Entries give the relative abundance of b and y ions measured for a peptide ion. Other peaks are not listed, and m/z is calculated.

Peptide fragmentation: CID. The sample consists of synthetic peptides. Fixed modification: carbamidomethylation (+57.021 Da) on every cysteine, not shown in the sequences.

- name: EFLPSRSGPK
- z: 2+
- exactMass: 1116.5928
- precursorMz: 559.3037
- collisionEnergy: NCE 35
"mass","I","label"
"244.166","0.02","y2"
"277.118","0.27","b2"
"301.187","0.01","y3"
"316.180","0.01","y6^2+"
"364.706","0.38","y7^2+"
"365.698","0.01","b6^2+"
"388.219","0.03","y4"
"390.202","0.04","b3"
"409.214","0.01","b7^2+"
"421.248","0.30","y8^2+"
"437.725","0.01","b8^2+"
"486.251","0.01","b9^2+"
"487.255","0.01","b4"
"494.782","0.22","y9^2+"
"544.320","0.02","y5"
"574.287","0.01","b5"
"631.352","0.04","y6"
"728.405","1.00","y7"
"730.388","0.03","b6"
"817.420","0.01","b7"
"841.489","0.10","y8"
"874.442","0.03","b8"
"971.495","0.01","b9"
"988.557","0.01","y9"
$$$$

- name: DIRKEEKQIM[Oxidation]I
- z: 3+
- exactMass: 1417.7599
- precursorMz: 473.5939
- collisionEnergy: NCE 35
"mass","I","label"
"321.682","0.06","b5^2+"
"324.691","0.01","y5^2+"
"385.219","0.08","b3"
"392.221","0.09","y3"
"450.251","0.08","b7^2+"
"513.314","0.29","b4"
"517.781","0.04","y8^2+"
"520.280","0.03","y4"
"570.822","0.52","b9^2+"
"595.832","0.22","y9^2+"
"642.357","0.06","b5"
"644.340","1.00","b10^2+"
"648.375","0.06","y5"
"652.374","0.02","y10^2+"
"771.400","0.04","b6"
"777.417","0.04","y6"
"899.495","0.02","b7"
"906.460","0.01","y7"
"1027.553","0.01","b8"
"1034.555","0.01","y8"
"1140.637","0.01","b9"
$$$$

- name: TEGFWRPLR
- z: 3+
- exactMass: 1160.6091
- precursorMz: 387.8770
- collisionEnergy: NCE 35
"mass","I","label"
"175.119","0.01","y1"
"231.098","0.12","b2"
"271.182","0.01","y4^2+"
"288.119","0.01","b3"
"288.203","0.01","y2"
"364.222","0.03","y5^2+"
"385.256","0.01","y3"
"389.188","0.01","b6^2+"
"435.187","0.01","b4"
"437.714","0.03","b7^2+"
"437.756","0.03","y6^2+"
"466.267","1.00","y7^2+"
"494.256","0.01","b8^2+"
"530.788","0.06","y8^2+"
"541.357","0.01","y4"
"621.267","0.01","b5"
"777.368","0.01","b6"
"874.421","0.01","b7"
"874.505","0.01","y6"
$$$$

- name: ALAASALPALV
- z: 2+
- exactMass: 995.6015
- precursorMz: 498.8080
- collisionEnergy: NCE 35
"mass","I","label"
"185.128","0.04","b2"
"231.170","0.05","y2"
"256.166","0.03","b3"
"302.207","0.01","y3"
"327.203","0.05","b4"
"399.260","0.98","y4"
"414.235","0.10","b5"
"485.272","0.27","b6"
"512.344","0.30","y5"
"583.381","0.08","y6"
"598.356","1.00","b7"
"670.413","0.08","y7"
"695.409","0.04","b8"
"741.451","0.02","y8"
"766.446","0.18","b9"
"812.488","0.03","y9"
"879.530","0.49","b10"
"925.572","0.01","y10"
$$$$